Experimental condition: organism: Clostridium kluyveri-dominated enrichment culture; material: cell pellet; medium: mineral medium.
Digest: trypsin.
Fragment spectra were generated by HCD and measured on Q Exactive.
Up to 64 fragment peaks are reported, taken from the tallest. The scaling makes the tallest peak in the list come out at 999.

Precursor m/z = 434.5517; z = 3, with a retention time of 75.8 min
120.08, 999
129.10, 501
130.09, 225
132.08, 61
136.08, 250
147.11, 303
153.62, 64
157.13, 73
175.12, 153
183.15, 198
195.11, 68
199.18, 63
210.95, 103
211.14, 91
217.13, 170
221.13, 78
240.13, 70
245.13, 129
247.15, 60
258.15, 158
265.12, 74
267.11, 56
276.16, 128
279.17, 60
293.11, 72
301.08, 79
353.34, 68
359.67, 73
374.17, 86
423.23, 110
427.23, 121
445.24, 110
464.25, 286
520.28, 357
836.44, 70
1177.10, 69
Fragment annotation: 147.11 = y1; 276.16 = y2; 423.23 = y3; 520.28 = b4; 129.10 = y1-H2O; 130.09 = y1-NH3; 258.15 = y2-H2O; 211.14 = b2-NH3; 217.13 = internal PF-CO; 245.13 = internal PF; 265.12 = internal YE-CO; 293.11 = internal YE; 374.17 = internal PFE; 120.08 = imm. F; 136.08 = imm. Y
Putative peptide: KVYEFDPFEK (90%)
Mods: none; Chemical formula: C63H88N12O18; Precursor mass error: -0.5 ppm; Intensity explained: 65%; Bond coverage: 4 of 9; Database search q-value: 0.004; Precursor neutral mass: 1300.633 Da; Order not fixed by the main ion series: K1-E4, F5-P7